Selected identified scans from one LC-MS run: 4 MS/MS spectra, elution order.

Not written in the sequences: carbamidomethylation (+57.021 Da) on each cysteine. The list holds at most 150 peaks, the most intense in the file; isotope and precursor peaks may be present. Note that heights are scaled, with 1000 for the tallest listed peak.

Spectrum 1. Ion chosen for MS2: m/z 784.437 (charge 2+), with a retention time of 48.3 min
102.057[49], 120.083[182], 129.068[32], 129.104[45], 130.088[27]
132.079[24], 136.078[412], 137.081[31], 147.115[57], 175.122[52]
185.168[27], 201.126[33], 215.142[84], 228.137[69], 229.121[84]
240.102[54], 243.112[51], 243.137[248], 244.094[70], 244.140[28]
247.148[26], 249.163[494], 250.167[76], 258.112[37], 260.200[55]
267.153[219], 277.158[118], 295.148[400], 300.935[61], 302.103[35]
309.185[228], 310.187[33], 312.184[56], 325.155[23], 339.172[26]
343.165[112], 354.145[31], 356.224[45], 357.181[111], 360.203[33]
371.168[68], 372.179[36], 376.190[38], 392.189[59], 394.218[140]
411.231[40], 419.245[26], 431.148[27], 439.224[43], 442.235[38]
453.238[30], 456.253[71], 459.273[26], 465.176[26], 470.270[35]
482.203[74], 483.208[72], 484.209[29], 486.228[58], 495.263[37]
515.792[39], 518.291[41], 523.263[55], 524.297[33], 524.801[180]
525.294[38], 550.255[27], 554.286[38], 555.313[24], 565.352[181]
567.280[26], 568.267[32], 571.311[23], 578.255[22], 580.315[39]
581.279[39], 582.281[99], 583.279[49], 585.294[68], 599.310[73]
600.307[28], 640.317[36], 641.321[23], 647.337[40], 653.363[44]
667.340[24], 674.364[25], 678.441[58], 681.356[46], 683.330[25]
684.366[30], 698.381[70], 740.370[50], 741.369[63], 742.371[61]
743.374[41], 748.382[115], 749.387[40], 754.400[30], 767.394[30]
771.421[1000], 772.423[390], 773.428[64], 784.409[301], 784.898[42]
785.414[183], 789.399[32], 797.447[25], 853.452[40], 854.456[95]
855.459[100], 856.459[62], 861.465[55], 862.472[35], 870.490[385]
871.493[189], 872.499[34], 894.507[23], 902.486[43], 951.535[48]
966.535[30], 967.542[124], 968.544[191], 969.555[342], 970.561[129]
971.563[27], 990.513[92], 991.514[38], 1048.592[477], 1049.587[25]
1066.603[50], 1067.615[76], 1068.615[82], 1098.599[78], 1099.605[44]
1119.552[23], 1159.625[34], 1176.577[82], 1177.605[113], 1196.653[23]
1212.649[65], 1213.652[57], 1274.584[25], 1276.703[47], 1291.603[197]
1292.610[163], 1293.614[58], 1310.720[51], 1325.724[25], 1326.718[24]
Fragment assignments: 175.122 = y1; 360.203 = y3; 459.273 = y4; 674.364 = y6; 771.421 = y7; 870.490 = y8; 969.555 = y9; 1098.599 = y10; 1212.649 = y11; 1325.724 = y12; 243.137 = b2; 356.224 = b3; 470.270 = b4; 599.310 = b5; 698.381 = b6; 797.447 = b7; 894.507 = b8; 754.400 = y7-NH3; 853.452 = y8-NH3; 951.535 = y9-H2O; 453.238 = b4-NH3; 582.281 = b5-NH3; 681.356 = b6-NH3; 215.142 = a2; 325.155 = int. NEV-H2O; 339.172 = int. ELN-H2O; 343.165 = int. NEV; 357.181 = int. ELN; 442.235 = int. NEVV; 456.253 = int. LNEV; 486.228 = int. ELNE; 102.057 = imm. E; 244.140 = b2 M+1; 600.307 = b5 M+1; 772.423 = y7 M+1; 773.428 = y7 M+2; 871.493 = y8 M+1; 872.499 = y8 M+2; 970.561 = y9 M+1; 971.563 = y9 M+2; 1099.605 = y10 M+1; 1213.652 = y11 M+1; 1326.718 = y12 M+1
Candidate: LELNEVVPSQVNAR
Match confidence: high
Competing matches: none
Calculated mass: 1566.8366 Da; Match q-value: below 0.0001; Precursor neutral mass: 1566.859 Da
Apparently also in the isolation window: YLDGEEITEEELK, 2+, precursor 784.38. Ions: 147.115 = y1; 260.200 = y2; 277.158 = b2; 392.189 = b3; 518.291 = y4; 578.255 = b5; 647.337 = y5; 748.382 = y6; 861.465 = y7; 990.513 = y8; 1119.552 = y9; 1176.577 = y10; 1291.603 = y11

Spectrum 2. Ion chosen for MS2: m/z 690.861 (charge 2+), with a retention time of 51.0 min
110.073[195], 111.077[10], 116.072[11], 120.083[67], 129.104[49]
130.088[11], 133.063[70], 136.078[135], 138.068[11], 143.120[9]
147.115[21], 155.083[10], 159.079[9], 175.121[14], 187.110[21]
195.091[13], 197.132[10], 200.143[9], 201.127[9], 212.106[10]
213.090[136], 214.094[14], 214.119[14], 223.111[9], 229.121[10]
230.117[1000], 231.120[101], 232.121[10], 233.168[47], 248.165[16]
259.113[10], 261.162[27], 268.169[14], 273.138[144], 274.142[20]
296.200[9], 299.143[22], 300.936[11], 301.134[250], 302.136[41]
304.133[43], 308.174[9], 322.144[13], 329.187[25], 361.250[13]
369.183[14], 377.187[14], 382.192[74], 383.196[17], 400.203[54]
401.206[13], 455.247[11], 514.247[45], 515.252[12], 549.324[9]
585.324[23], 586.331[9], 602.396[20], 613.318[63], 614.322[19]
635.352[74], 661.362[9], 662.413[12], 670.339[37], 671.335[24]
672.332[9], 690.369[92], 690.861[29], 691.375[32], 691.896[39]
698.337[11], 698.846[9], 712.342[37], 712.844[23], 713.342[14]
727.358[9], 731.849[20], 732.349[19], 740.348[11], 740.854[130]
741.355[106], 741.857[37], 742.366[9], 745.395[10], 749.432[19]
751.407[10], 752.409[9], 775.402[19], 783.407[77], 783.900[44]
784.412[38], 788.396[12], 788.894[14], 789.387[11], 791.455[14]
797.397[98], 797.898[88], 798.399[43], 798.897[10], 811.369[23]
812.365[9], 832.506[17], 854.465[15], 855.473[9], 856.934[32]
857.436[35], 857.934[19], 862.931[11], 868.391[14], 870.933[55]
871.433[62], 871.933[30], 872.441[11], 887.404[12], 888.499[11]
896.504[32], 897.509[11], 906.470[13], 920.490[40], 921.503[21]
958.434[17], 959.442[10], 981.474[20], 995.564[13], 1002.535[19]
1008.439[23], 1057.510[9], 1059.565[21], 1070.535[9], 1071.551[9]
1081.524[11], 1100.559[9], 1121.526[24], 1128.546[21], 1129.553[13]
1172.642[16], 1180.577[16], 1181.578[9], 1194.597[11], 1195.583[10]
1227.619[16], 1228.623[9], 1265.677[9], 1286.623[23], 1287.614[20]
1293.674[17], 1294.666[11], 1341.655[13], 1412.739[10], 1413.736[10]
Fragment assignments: 147.115 = y1; 248.165 = y2; 361.250 = y3; 602.396 = y6; 749.432 = y7; 896.504 = y8; 1059.565 = y9; 159.079 = b2; 322.144 = b3; 129.104 = y1-H2O; 130.088 = y1-NH3; 832.506 = y8-CH4SO; 995.564 = y9-CH4SO; 304.133 = b3-H2O; 690.861 = prec²⁺; 120.083 = imm. F; 136.078 = imm. Y; 897.509 = y8 M+1
Candidate: ASYYFM[Oxidation]GALLTK
Match confidence: fairly high
Competing matches: none
Calculated mass: 1379.6795 Da; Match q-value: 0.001; Precursor neutral mass: 1379.707 Da

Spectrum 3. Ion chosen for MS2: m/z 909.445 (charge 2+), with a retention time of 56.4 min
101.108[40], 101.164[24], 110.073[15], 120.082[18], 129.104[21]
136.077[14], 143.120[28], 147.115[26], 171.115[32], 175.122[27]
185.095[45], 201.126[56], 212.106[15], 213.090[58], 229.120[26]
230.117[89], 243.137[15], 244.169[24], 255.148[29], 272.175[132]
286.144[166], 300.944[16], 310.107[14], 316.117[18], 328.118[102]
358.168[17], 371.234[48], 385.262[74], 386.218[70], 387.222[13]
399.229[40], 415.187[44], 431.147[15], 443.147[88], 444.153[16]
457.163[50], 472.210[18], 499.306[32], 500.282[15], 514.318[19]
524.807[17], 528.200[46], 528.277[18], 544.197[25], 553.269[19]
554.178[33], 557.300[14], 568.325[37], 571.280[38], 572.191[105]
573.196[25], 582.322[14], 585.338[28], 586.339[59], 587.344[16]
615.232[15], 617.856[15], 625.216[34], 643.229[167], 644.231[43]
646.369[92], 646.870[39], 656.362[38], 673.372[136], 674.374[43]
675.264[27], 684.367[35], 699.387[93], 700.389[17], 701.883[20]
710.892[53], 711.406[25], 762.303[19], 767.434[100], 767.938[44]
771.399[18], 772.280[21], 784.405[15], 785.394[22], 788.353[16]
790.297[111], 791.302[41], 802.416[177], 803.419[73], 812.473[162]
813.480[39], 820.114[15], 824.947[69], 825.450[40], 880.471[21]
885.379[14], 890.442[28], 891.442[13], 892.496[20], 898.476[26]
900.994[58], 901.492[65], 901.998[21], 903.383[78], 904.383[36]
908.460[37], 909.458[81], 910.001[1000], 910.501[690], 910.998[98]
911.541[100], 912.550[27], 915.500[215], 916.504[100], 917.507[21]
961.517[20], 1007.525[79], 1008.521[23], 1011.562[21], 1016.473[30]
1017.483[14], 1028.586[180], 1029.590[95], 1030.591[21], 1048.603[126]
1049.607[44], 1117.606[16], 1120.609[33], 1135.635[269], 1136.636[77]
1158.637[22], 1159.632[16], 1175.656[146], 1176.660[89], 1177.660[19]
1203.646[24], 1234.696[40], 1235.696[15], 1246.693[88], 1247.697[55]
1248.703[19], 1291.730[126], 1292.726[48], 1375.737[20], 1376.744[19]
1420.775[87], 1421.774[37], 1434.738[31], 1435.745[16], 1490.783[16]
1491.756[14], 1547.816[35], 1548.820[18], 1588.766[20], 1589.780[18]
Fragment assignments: 230.117 = y2; 386.218 = y3; 499.306 = y4; 586.339 = y5; 673.372 = y6; 802.416 = y7; 915.500 = y8; 1028.586 = y9; 1175.656 = y10; 1246.693 = y11; 1375.737 = y12; 213.090 = b2; 328.118 = b3; 443.147 = b4; 572.191 = b5; 643.229 = b6; 790.297 = b7; 903.383 = b8; 1016.473 = b9; 1588.766 = b14; 212.106 = y2-H2O; 568.325 = y5-H2O; 784.405 = y7-H2O; 785.394 = y7-NH3; 898.476 = y8-NH3; 1011.562 = y9-NH3; 1158.637 = y10-NH3; 310.107 = b3-H2O; 554.178 = b5-H2O; 625.216 = b6-H2O; 772.280 = b7-H2O; 885.379 = b8-H2O; 185.095 = a2; 544.197 = a5; 615.232 = a6; 762.303 = a7; 201.126 = int. SI; 243.137 = int. LE; 316.117 = int. DEA; 431.147 = int. DDEA; 457.163 = int. PDDE; 528.200 = int. PDDEA; 120.082 = imm. F; 387.222 = y3 M+1; 444.153 = b4 M+1; 573.196 = b5 M+1; 587.344 = y5 M+1; 644.231 = b6 M+1; 674.374 = y6 M+1; 791.302 = b7 M+1; 803.419 = y7 M+1; 904.383 = b8 M+1; 916.504 = y8 M+1; 917.507 = y8 M+2; 1017.483 = b9 M+1; 1029.590 = y9 M+1; 1030.591 = y9 M+2; 1159.632 = y10-NH3 M+1; 1176.660 = y10 M+1; 1177.660 = y10 M+2; 1247.697 = y11 M+1; 1248.703 = y11 M+2; 1376.744 = y12 M+1; 1589.780 = b14 M+1
Candidate: DPDDEAFLLESSIRPN
Match confidence: high
Competing matches: none
Calculated mass: 1816.8479 Da; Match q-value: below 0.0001; Precursor neutral mass: 1816.875 Da
Apparently also in the isolation window: GIDIEGVSHVINAEIPR, 2+, precursor 910.00. Ions: 171.115 = b2; 175.122 = y1; 272.175 = y2; 286.144 = b3; 385.262 = y3; 399.229 = b4; 528.277 = b5; 684.367 = b7; 699.387 = y6; 771.399 = b8; 812.473 = y7; 908.460 = b9; 911.541 = y8; 1007.525 = b10; 1048.603 = y9; 1120.609 = b11; 1135.635 = y10; 1291.730 = y12; 1420.775 = y13; 1434.738 = b14

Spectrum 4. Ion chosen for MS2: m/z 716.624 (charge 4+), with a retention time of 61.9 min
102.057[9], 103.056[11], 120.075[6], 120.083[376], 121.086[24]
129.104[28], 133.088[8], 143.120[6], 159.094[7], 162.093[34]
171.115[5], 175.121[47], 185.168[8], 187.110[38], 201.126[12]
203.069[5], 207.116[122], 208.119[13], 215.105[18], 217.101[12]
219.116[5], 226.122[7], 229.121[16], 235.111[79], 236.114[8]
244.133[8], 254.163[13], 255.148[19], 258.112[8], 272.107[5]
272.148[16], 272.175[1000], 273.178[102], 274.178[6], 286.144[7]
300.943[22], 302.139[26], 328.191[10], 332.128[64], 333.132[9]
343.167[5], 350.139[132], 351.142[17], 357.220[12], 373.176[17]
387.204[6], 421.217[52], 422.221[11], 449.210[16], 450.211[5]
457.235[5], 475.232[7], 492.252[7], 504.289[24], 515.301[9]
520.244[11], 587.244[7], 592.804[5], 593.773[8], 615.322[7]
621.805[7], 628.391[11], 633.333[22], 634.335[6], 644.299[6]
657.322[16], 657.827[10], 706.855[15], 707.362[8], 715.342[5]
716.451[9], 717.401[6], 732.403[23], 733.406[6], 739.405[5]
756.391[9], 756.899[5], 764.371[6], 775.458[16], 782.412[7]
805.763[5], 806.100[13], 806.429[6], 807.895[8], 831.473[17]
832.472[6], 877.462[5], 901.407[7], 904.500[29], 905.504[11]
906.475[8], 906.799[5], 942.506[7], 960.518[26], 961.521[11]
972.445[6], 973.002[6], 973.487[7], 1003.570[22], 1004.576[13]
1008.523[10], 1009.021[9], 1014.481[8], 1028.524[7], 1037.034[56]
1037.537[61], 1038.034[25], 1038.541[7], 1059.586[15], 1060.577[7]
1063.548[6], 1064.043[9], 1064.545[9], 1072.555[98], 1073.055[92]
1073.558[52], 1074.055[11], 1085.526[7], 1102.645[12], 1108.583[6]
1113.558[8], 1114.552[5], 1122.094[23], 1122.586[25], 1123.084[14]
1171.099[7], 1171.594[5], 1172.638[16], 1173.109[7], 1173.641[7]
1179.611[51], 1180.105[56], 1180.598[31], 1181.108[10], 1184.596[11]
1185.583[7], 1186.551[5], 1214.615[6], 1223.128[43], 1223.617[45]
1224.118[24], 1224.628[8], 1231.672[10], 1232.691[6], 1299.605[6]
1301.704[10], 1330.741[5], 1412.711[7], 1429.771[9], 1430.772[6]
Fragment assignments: 175.121 = y1; 272.175 = y2; 387.204 = y3; 515.301 = y4; 628.391 = y5; 775.458 = y6; 904.500 = y7; 1003.570 = y8; 1102.645 = y9; 1108.583 = y18²⁺; 805.763 = y21³⁺; 235.111 = b2; 350.139 = b3; 449.210 = b4; 520.244 = b5; 254.163 = y2-H2O; 255.148 = y2-NH3; 217.101 = b2-H2O; 332.128 = b3-H2O; 807.895 = b15-H2O²⁺; 207.116 = a2; 421.217 = a4; 492.252 = a5; 143.120 = int. VA-CO; 171.115 = int. VA; 187.110 = int. DV-CO; 201.126 = int. VE-CO; 203.069 = int. SD; 215.105 = int. DV; 229.121 = int. VE; 244.133 = int. KD; 258.112 = int. QE; 286.144 = int. DVA; 302.139 = int. SDV; 328.191 = int. VEV; 343.167 = int. DVAG; 357.220 = int. LKD; 373.176 = int. SDVA; 457.235 = int. EVVE; 504.289 = int. FLKD; 102.057 = imm. E; 120.083 = imm. F; 121.086 = imm. F M+1; 208.119 = a2 M+1; 236.114 = b2 M+1; 273.178 = y2 M+1; 333.132 = b3-H2O M+1; 351.142 = b3 M+1; 422.221 = a4 M+1; 450.211 = b4 M+1; 806.100 = y21³⁺ M+1; 806.429 = y21³⁺ M+2; 905.504 = y7 M+1; 1004.576 = y8 M+1
Candidate: FSDVAGAEEEKQELVEVVEFLKDPR
Match confidence: fairly high
Competing matches: none
Calculated mass: 2862.4287 Da; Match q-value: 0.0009; Precursor neutral mass: 2862.467 Da

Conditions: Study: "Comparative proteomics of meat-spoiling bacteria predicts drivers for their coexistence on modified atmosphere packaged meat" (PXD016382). Conditions of this sample: material: bacterial cells; medium: meat simulation medium; time: exponential growth phase. The peptides result from digestion with trypsin. Instrument = Q Exactive HF-X; fragmentation = HCD.